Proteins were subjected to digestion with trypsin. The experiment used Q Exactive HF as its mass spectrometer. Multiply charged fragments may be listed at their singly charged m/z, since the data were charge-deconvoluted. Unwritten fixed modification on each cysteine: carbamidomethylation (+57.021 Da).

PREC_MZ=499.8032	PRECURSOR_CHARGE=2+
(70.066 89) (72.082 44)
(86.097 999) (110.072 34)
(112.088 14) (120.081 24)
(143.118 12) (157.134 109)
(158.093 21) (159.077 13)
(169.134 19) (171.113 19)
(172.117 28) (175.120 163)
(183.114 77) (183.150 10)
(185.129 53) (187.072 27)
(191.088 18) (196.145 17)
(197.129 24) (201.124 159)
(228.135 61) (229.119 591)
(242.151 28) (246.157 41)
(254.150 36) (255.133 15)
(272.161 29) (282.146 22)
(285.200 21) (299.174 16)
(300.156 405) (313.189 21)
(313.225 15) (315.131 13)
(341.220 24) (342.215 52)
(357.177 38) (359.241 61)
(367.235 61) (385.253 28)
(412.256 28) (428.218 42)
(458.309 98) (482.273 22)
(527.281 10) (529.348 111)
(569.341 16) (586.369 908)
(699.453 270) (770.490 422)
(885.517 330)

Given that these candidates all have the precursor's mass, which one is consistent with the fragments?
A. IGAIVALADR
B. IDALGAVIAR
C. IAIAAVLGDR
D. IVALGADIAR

The answer is B, IDALGAVIAR. b and y ions with a match: 4 for A, 11 for B, 3 for C and 4 for D.

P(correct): 0.99
Matched peaks:
175.120 y1
246.157 y2
359.241 y3
458.309 y4
529.348 y5
586.369 y6
699.453 y7
770.490 y8
885.517 y9
229.119 b2
300.156 b3
158.093 y1-NH3
342.215 y3-NH3
569.341 y6-NH3
282.146 b3-H2O
201.124 a2
272.161 a3
143.118 int(LG-CO)
157.134 int(AL-CO)
159.077 int(DA-CO)
171.113 int(LG)
185.129 int(AL)
187.072 int(DA)
228.135 int(GAV)
242.151 int(ALG)
313.189 int(ALGA)
341.220 int(LGAV)
357.177 int(DALG)
72.082 immonium V
86.097 immonium L/I
112.088 immonium R-NH3